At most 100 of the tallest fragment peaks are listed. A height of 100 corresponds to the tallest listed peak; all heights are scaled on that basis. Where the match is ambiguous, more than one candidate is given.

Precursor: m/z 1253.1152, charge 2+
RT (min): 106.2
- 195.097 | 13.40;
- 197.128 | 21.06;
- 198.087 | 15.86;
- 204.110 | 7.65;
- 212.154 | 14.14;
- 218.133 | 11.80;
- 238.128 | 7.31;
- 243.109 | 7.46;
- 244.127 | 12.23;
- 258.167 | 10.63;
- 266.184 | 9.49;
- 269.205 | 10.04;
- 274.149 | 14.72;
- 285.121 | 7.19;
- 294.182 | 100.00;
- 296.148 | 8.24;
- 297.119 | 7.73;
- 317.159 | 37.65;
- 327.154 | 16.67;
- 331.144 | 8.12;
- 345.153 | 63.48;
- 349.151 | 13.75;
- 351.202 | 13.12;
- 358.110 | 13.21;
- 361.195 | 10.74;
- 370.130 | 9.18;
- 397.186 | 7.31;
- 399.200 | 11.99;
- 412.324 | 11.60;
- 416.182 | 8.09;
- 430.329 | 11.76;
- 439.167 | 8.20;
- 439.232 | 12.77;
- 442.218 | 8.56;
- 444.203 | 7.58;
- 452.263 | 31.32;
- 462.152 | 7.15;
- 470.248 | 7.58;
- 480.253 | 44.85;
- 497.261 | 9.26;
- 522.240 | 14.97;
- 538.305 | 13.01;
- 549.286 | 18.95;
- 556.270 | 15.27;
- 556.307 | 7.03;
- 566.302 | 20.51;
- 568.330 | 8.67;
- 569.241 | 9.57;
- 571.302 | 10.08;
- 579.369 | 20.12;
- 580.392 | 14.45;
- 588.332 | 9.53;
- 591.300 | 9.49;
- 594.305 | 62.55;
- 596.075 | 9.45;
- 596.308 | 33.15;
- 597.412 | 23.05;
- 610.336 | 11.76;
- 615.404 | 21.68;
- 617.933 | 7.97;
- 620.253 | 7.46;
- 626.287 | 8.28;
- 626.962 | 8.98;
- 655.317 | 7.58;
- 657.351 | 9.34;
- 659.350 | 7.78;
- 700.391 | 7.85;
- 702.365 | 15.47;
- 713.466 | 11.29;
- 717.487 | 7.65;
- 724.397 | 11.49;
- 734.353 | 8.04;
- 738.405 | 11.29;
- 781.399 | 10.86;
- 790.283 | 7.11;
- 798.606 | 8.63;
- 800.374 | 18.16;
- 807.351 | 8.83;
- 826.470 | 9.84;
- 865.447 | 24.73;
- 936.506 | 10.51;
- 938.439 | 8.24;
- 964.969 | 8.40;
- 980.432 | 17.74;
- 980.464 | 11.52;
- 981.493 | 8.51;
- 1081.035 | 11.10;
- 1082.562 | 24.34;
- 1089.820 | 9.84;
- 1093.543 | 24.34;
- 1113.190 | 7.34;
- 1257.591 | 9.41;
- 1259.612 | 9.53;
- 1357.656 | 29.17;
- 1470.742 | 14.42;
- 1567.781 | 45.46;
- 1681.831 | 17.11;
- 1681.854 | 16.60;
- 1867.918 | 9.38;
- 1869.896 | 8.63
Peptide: [Carbamyl]-GPFPPVWNPITYLDYNNLWR
Confidence in the match: highly likely
Other contenders: nothing close
Mods: carbamylation on the N-terminus
Chemical formula: C121H165N29O30
Calculated monoisotopic mass: 2504.2277 Da
Explained intensity: 36%
Bonds covered: 13 of 19
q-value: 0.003
Source protein: Amine oxidase [flavin-containing] B (Maob, P19643)
Protein's organism: Rattus norvegicus
Measured neutral mass: 2504.216 Da
Residues whose order the peaks leave open: G1-P2, P4-V6, T11-Y12, N17-L18, W19-R20
Marked peaks:
  198.087 b2
  294.182 internal PPV
  317.159 a3
  345.153 b3
  361.195 y2
  439.232 internal PFPP
  538.305 internal PFPPV
  571.302 y4-NH3
  588.332 y4
  594.305 internal PPVWN
  702.365 y5
  865.447 y6
  938.439 b8
  980.464 y7
  1081.035 y17^2
  1093.543 y8
  1357.656 y10
  1470.742 y11
  1567.781 y12
  1681.831 y13
  1867.918 y14

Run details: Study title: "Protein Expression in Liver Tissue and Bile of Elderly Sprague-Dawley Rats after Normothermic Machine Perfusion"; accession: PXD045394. Source species: Rattus norvegicus. The study asks how donor age affects liver graft quality during normothermic ex vivo machine perfusion. Livers from 3- and 12-month-old rats were either perfused for 6 hours at 37 °C or kept in static cold storage as reference (6 per group). Liver tissue and bile after perfusion were analysed by label-free proteomics. Experimental condition: strain: Sprague-Dawley; material: liver tissue. The digestion used trypsin. The experiment used impact II as its mass spectrometer.